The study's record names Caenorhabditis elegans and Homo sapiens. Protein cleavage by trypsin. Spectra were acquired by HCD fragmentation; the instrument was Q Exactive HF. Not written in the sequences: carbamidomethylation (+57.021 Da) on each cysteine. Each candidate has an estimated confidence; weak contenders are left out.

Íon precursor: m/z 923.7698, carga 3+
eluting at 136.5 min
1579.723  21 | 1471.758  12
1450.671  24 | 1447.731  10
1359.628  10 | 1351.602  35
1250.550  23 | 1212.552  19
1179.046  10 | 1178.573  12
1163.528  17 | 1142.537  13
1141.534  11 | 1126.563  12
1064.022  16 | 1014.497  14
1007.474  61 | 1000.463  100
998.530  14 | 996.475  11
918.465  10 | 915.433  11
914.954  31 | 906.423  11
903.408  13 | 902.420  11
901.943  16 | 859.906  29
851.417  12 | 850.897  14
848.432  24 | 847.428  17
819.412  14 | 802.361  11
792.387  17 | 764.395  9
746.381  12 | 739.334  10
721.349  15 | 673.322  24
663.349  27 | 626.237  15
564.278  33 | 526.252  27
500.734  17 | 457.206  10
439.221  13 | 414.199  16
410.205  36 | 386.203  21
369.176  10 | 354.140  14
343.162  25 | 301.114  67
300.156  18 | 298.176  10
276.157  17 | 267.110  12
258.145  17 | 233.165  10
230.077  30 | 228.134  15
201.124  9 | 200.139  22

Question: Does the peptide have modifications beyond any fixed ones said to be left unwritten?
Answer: No.

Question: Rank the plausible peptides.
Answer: ADNLNDIPLSHEVTSYPTEFSYEK (prob. 99%)

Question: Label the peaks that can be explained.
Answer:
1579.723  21 [y13] | 1471.758  12 [?]
1450.671  24 [y12] | 1447.731  10 [?]
1359.628  10 [?] | 1351.602  35 [y11]
1250.550  23 [y10] | 1212.552  19 [?]
1179.046  10 [?] | 1178.573  12 [y20^2]
1163.528  17 [y9] | 1142.537  13 [?]
1141.534  11 [?] | 1126.563  12 [?]
1064.022  16 [y18^2] | 1014.497  14 [?]
1007.474  61 [y17^2] | 1000.463  100 [y8]
998.530  14 [?] | 996.475  11 [?]
918.465  10 [?] | 915.433  11 [?]
914.954  31 [?] | 906.423  11 [?]
903.408  13 [y7] | 902.420  11 [y15^2]
901.943  16 [?] | 859.906  29 [?]
851.417  12 [?] | 850.897  14 [?]
848.432  24 [?] | 847.428  17 [?]
819.412  14 [?] | 802.361  11 [y6]
792.387  17 [?] | 764.395  9 [?]
746.381  12 [?] | 739.334  10 [b7-17]
721.349  15 [?] | 673.322  24 [y5]
663.349  27 [int PLSHEV] | 626.237  15 [b6-17]
564.278  33 [int PLSHE] | 526.252  27 [y4]
500.734  17 [y8^2] | 457.206  10 [int DNLN]
439.221  13 [y3] | 414.199  16 [b4]
410.205  36 [?] | 386.203  21 [a4]
369.176  10 [?] | 354.140  14 [int SHE]
343.162  25 [int DNL] | 301.114  67 [b3]
300.156  18 [?] | 298.176  10 [int PLS]
276.157  17 [y2] | 267.110  12 [int HE]
258.145  17 [y2-18] | 233.165  10 [?]
230.077  30 [int DN] | 228.134  15 [int NL]
201.124  9 [int LS] | 200.139  22 [int NL-28]

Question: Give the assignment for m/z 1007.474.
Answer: Ion: y17^2. m/z: 1007.474. Corresponds to the last 17 residues (PLSHEVTSYPTEFSYEK), charge 2+.